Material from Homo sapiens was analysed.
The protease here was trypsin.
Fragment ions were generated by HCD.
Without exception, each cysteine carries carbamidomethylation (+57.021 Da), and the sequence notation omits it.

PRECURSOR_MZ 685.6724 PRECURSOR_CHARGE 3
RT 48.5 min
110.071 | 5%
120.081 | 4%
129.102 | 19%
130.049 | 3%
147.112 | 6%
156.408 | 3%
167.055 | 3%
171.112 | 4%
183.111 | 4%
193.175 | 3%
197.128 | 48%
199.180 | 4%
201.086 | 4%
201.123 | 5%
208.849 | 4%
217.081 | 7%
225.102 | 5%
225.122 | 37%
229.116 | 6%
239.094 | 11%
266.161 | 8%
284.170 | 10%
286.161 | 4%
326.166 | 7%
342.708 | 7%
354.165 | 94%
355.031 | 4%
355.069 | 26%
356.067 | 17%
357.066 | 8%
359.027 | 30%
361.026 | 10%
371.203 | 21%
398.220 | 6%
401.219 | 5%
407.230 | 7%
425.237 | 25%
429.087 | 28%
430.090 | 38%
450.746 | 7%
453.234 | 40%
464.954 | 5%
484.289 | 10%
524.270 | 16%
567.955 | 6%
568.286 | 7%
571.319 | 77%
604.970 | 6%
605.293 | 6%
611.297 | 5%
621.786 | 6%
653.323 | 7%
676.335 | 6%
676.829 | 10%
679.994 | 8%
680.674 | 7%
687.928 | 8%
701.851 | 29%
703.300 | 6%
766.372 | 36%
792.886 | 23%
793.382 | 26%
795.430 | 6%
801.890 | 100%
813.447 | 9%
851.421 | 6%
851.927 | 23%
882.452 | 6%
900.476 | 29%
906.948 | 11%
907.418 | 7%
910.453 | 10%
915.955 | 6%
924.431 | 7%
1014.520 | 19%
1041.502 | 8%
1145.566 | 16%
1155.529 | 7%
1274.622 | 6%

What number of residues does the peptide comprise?
18 amino acid residues.

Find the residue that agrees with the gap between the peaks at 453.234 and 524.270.
The gap comes to 71.036. The residue that fits is alanine (A), residue mass 71.037.

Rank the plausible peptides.
(pyro)-QIEVAEKEMNSELSLSHK, probability 0.99

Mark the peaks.
110.07 = imm(H), 129.10 = y1-H2O, 147.11 = y1, 171.11 = VA internal, 183.11 = LS-H2O internal, 197.13 = a2, 201.09 = AE internal, 201.12 = LS internal, 217.08 = SE internal, 225.12 = b2, 229.12 = EV internal, 266.16 = y2-H2O, 284.17 = y2, 286.16 = y5^2, 326.17 = a3, 342.71 = y6^2, 354.17 = b3, 371.20 = y3, 398.22 = y7-H2O^2, 407.23 = y7^2, 425.24 = a4, 450.75 = y8^2, 453.23 = b4, 484.29 = y4, 524.27 = b5, 567.96 = y15^3, 568.29 = y15^3 iso1, 571.32 = y5, 621.79 = b11^2, 653.32 = b6, 679.99 = precursor-NH3^3, 701.85 = y12^2, 766.37 = y13^2, 792.89 = y14-H2O^2, 793.38 = y14-NH3^2, 795.43 = y7-H2O, 801.89 = y14^2, 813.45 = y7, 851.42 = y15^2, 882.45 = y8-H2O, 900.48 = y8, 906.95 = y16-H2O^2, 907.42 = y16-NH3^2, 910.45 = b8, 915.96 = y16^2, 1014.52 = y9, 1041.50 = b9, 1145.57 = y10, 1155.53 = b10, 1274.62 = y11